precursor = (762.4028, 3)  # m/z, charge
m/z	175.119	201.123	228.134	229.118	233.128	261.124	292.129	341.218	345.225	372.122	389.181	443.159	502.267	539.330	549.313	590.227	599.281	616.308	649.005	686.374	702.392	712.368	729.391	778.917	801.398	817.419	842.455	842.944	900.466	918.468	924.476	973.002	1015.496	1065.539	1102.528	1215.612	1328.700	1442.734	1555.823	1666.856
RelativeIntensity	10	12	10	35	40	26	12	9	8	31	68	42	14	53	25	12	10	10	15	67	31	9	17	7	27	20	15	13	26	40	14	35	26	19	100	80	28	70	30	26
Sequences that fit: {"LDIPYQINLLSDVDHGFAVR": "high, 99%"}
Modifications: none | Formula: C104H161N27O31 | Theoretical neutral mass: 2284.1852 Da | Precursor error: +0.6 ppm | Explained intensity: 69% | Cleavages seen: 13 of 19 | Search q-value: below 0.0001 | Protein's organism: Sordaria macrospora | Precursor neutral mass: 2284.187 Da | Order taken from the database: L1-D2, I3-Q6, G16-F17, A18-V19
Interpreted peaks:
mz,ion
175.12,y1
201.12,a2
228.13,int(IN)
229.12,b2
233.13,int(PY-CO)
261.12,int(PY)
292.13,int(YQ)
341.22,int(INL)
345.23,y3
389.18,int(PYQ)
502.27,int(IPYQ)
549.31,y5
616.31,int(PYQIN)
686.37,y6
712.37,b6-H2O
729.39,int(PYQINL)
801.40,y7
900.47,y8
1015.50,y9
1102.53,y10
1215.61,y11
1328.70,y12
1442.73,y13
1555.82,y14
1666.86,y15-NH3

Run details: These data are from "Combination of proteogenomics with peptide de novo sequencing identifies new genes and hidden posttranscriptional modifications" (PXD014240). Origin (species): Sordaria macrospora. Experimental condition: strain: R19027 (wild type); genotype: wild type; genome: PRJNA391581; material: mycelium; time: 7 days; medium: BMM liquid medium; method: trypsin digestion, pH 8. Cleaved with trypsin.